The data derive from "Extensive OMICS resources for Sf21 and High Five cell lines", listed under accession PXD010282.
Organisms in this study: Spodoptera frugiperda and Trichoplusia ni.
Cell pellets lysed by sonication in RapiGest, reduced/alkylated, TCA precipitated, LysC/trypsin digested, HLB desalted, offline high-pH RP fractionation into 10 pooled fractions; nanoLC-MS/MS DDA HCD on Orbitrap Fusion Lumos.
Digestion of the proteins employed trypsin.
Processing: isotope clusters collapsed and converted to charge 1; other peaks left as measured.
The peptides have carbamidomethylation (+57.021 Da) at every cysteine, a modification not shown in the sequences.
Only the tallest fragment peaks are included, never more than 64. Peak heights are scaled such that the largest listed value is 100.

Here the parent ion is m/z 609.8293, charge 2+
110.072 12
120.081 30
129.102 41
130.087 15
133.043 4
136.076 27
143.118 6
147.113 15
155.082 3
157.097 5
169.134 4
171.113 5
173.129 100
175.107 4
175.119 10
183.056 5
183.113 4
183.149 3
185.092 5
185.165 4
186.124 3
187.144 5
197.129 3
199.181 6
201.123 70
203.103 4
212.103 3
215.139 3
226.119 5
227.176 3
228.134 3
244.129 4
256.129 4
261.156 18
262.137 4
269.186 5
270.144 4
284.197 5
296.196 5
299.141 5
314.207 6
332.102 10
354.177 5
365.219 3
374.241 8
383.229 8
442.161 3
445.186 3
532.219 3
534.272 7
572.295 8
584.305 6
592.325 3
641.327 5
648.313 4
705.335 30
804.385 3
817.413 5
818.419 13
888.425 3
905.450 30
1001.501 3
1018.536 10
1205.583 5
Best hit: SLLSLGNCINK 0.99
Error: +0.2 ppm; Explained intensity: 67%; Bonds covered: 9 of 10
Assignments: 129.102: y1-H2O; 130.087: y1-NH3; 133.043: imm(C(cam)); 143.118: LG-CO internal; 147.113: y1; 171.113: LG internal; 173.129: a2; 183.113: b2-H2O; 199.181: LL-CO internal; 201.123: b2; 227.176: LL internal; 228.134: IN internal; 244.129: y2-NH3; 261.156: y2; 296.196: b3-H2O; 314.207: b3; 332.102: GNC internal; 374.241: y3; 383.229: b4-H2O; 445.186: LGNC internal; 534.272: y4; 648.313: y5; 705.335: y6; 818.419: y7; 888.425: y8-NH3; 905.450: y8; 1001.501: y9-NH3; 1018.536: y9